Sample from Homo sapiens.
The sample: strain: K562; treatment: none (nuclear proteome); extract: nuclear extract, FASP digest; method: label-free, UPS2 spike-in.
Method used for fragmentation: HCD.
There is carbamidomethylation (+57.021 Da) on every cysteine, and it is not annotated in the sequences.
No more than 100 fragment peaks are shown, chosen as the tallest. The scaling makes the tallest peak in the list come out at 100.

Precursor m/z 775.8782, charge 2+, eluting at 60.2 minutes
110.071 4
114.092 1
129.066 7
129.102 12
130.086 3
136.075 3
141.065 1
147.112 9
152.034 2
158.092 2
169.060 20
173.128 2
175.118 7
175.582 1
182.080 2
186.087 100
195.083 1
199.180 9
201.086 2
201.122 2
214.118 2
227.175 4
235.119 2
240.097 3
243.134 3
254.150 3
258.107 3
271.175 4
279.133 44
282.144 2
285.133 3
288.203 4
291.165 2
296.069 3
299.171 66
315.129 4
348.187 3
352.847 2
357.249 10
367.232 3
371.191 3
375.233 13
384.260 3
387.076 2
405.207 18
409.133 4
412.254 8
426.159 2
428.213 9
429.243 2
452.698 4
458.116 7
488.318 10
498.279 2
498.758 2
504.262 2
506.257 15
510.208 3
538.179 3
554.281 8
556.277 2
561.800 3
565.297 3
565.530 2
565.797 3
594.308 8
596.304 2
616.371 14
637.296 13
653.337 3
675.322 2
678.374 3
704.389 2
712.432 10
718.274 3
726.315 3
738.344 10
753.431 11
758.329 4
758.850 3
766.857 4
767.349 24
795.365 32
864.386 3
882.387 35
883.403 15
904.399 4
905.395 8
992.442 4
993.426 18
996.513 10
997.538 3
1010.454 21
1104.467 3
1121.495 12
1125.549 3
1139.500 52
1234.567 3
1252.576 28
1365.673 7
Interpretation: GQIIEQSGTMTGGGSK, confident, 99%
Mods: none | Chemical formula: C62H107N19O25S | Calculated monoisotopic mass: 1549.7406 Da | Bond coverage: 12 of 15 | Source protein: Structural maintenance of chromosomes protein 4 (SMC4, Q9NTJ3) | Location: 742-757 | Protein's organism: Homo sapiens | Neutral mass: 1549.742 Da | Order not fixed by the main ion series: G1-Q2, Q6-S7, G14-S15
Fragment matches: y1-H2O+ at 129.10; y1-NH3+ at 130.09; y1+ at 147.11; a2+ at 158.09; b2-NH3+ at 169.06; b2+ at 186.09; internal II-CO at 199.18; internal II at 227.18; internal EQ-H2O at 240.10; internal IE at 243.13; internal EQ at 258.11; a3+ at 271.18; b3-NH3+ at 282.14; y3+ at 291.17; b3+ at 299.17; y4+ at 348.19; internal IEQ at 371.19; a4+ at 384.26; y5+ at 405.21; b4+ at 412.25; y6+ at 506.26; y7+ at 637.30; y8+ at 738.34; y9+ at 795.37; y10-H2O+ at 864.39; y11-H2O+ at 992.44; y11-NH3+ at 993.43; y11+ at 1010.45; y12-H2O+ at 1121.50; y12+ at 1139.50; y13-H2O+ at 1234.57; y13+ at 1252.58; y14+ at 1365.67